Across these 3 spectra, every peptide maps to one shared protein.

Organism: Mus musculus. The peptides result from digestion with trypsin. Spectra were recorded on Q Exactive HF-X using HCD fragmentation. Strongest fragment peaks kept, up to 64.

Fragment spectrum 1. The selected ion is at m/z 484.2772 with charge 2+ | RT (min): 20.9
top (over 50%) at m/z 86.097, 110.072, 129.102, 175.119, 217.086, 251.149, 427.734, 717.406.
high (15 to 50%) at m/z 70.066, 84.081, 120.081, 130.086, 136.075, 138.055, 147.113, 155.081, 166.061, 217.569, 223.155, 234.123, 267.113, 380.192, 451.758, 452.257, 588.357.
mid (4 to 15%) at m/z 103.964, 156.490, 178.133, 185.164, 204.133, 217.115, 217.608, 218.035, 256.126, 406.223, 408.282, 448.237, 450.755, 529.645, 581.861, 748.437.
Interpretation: LHEWVKR
Posterior probability: 0.90
Ion assignments: Imm-K-NH3 84.08, Imm-L/I 86.10, Imm-H 110.07, y1 175.12, a2 223.16, b2 251.15, b3 380.19, y6++ 427.73, y4 588.36, y5 717.41

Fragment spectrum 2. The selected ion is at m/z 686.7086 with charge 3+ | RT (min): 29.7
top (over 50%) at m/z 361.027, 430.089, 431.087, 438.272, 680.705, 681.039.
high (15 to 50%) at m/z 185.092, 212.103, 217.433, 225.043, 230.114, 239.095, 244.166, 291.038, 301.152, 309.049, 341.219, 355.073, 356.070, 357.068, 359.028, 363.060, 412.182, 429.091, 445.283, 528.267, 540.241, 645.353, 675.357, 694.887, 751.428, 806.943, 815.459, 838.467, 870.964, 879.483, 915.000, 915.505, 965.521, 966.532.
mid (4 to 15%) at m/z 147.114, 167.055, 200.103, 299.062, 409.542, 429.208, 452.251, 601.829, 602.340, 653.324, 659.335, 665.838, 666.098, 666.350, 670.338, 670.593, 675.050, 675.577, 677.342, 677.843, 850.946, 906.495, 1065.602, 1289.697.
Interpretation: QTAQQIVSHVQNKGTPPPK
Posterior probability: 0.99
Ion assignments: y1 147.11, int(AQ) 200.10, b2-H2O 212.10, b2 230.11, y2 244.17, b3 301.15, y3 341.22, b4-NH3 412.18, b4 429.21, y4 438.27, b5-NH3 540.24, y11++ 601.83, y12++ 645.35, b6-NH3 653.32, b12-NH3++ 659.34, p-H2O+++ 680.71, p-NH3+++ 681.04, y13++ 694.89, y14++ 751.43, y15-NH3++ 806.94, y15++ 815.46, y8 838.47, b16-NH3++ 850.95, y16-NH3++ 870.96, y16++ 879.48, y17-NH3++ 906.50, y17++ 915.00, y17++ 13C 915.51, y18++ 965.52, y9 966.53, y10 1065.60, y12 1289.70

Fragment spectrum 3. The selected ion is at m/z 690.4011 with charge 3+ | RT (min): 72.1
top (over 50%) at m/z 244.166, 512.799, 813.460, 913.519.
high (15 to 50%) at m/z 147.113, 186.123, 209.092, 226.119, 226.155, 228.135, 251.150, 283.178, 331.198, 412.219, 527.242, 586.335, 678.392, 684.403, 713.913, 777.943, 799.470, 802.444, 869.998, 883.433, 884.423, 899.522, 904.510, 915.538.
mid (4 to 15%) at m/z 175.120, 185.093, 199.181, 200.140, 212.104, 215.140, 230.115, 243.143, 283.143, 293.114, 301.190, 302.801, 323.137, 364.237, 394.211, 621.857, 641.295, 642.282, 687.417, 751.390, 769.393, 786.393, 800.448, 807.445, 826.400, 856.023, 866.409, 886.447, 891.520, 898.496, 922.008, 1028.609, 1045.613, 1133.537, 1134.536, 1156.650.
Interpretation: ILRRQELDAFLAQALSPK
Posterior probability: 0.98
Ion assignments: y1 147.11, int(SP) 185.09, a2 199.18, y2-H2O 226.16, y2 244.17, y3 331.20, b8++ 512.80, b10++ 621.86, b11++ 678.39, p-H2O+++ 684.40, b12++ 713.91, b13++ 777.94, b14++ 813.46, b15++ 870.00, b16-H2O++ 904.51, b16++ 913.52, y16++ 922.01, y10 1045.61

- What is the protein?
  Constitutive coactivator of PPAR-gamma-like protein 1 (FAM120A, Q6A0A9).

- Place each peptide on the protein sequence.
  LHEWVKR (105-111), QTAQQIVSHVQNKGTPPPK (117-135), ILRRQELDAFLAQALSPK (728-745).

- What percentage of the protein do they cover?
  They account for 44 of the protein's 1112 residues (4%).